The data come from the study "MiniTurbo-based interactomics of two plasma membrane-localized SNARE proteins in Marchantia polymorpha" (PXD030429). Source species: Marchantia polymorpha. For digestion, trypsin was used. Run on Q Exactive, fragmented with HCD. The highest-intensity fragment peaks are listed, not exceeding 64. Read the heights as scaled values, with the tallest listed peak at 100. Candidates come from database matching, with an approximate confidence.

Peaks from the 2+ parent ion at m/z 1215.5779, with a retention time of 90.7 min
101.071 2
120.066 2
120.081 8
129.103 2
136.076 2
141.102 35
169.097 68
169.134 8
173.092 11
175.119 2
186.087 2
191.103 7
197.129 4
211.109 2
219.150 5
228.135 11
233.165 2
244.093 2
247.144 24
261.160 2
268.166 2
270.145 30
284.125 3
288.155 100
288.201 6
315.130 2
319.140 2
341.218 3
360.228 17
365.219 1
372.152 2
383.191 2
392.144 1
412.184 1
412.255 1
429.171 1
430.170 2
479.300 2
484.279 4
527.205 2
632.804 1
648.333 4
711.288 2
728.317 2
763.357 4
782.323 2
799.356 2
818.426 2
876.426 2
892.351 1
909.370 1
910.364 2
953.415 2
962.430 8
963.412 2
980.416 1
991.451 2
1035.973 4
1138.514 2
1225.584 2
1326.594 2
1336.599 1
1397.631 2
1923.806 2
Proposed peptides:
1. VFLFPADQDATSFDIDSTGDLR: very strong, 99%
PTMs: none | Molecular formula: C108H160N26O38 | Monoisotopic mass: 2429.1387 Da | Cleavages seen: 12 of 21 | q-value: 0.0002 | Protein's organism: Marchantia polymorpha
Explained peaks: 101.071 -> Q immonium, 120.081 -> F immonium, 175.119 -> y1, 219.150 -> a2, 247.144 -> b2, 284.125 -> PAD internal, 288.201 -> y2, 315.130 -> ADQ internal, 360.228 -> b3, 412.184 -> PADQ internal, 527.205 -> PADQD internal, 648.333 -> y6, 763.357 -> y7, 876.426 -> y8, 953.415 -> y18-H2O²⁺, 962.430 -> y18²⁺, 991.451 -> y9, 1035.973 -> y19²⁺, 1225.584 -> y11, 1326.594 -> y12, 1397.631 -> y13